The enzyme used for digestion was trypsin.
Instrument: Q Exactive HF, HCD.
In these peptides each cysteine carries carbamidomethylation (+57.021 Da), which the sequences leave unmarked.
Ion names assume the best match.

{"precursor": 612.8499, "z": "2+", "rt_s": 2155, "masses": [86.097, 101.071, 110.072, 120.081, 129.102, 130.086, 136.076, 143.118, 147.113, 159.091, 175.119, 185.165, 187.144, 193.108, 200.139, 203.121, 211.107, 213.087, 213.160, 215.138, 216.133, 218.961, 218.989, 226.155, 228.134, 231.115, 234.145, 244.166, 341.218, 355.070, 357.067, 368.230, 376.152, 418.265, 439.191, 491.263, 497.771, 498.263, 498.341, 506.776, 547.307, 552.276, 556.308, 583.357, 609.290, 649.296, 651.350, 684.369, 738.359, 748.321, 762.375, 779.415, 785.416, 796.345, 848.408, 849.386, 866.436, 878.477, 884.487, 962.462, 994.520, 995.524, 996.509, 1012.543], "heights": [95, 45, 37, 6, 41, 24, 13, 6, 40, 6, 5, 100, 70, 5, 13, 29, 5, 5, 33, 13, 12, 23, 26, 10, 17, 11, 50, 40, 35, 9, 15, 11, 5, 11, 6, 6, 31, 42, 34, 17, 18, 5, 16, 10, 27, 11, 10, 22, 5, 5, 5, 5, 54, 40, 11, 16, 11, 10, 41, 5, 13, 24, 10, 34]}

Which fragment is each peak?
y1 147.113, y2 234.145, y4 418.265, y5 547.307, y6 684.369, y7 785.416, y8 884.487, y9 1012.543, y9++ 506.776, y10++ 556.308, b2 213.160, b3 341.218, b8 878.477, y1-H2O 129.102, y1-NH3 130.086, y2-H2O 216.133, y9-NH3 995.524, y9-H2O++ 497.771, y9-NH3++ 498.263, a2 185.165, VQ-CO internal 200.139, VQ internal 228.134, THEA internal 439.191, immonium L/I 86.097, immonium Q 101.071, immonium H 110.072

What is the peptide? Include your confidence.
LVQVTHEALSK - 0.99

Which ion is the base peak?
m/z 185.165 is identified as a2, representing the first 2 residues (LV), charge 1+, minus CO.